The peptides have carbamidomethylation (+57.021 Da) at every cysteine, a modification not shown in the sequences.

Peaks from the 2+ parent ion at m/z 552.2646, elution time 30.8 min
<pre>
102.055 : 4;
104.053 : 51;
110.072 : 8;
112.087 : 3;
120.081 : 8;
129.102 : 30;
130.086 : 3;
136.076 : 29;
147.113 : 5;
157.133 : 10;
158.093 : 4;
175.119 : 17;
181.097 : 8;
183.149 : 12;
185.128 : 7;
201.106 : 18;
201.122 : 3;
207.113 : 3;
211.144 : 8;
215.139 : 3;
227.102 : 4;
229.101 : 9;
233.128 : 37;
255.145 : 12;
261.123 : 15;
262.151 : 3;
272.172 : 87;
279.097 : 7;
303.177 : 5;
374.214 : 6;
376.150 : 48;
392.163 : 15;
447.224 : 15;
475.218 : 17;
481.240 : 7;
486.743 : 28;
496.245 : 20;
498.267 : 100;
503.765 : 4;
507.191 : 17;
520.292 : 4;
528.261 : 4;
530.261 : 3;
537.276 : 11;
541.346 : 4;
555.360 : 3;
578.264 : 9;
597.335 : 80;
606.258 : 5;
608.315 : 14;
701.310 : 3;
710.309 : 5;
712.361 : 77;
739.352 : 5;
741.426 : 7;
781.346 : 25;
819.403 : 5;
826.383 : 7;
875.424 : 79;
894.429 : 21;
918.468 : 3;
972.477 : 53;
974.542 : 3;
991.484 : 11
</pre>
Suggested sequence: MPYDVPEPR (0.99)
Mods: none | Elemental formula: C49H74N12O15S | Calculated monoisotopic mass: 1102.5117 Da | Error: +2.6 ppm | Share of listed intensity explained: 74% | Residues the ladder does not order: P6-E7
Annotation:
- 102.055: imm. E
- 104.053: imm. M
- 112.087: imm. R-NH3
- 136.076: imm. Y
- 158.093: y1-NH3
- 175.119: y1
- 201.106: a2
- 227.102: int. PE
- 229.101: b2
- 233.128: int. PY-CO
- 255.145: y2-NH3
- 261.123: int. PY
- 272.172: y2
- 279.097: int. YD
- 376.150: int. PYD
- 392.163: b3
- 475.218: int. PYDV
- 481.240: y4-NH3
- 486.743: y8++
- 498.267: y4
- 507.191: b4
- 578.264: a5
- 597.335: y5
- 606.258: b5
- 701.310: int. PYDVPE
- 712.361: y6
- 875.424: y7
- 972.477: y8

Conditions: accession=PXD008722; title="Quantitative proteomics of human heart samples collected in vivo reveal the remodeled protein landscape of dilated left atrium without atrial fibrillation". Species of origin: Homo sapiens. Conditions of this sample: material: right atrium biopsy; clinical group: mitral valve regurgitation; fraction: 10. Protease for the digest: trypsin. Acquisition: HCD on Q Exactive.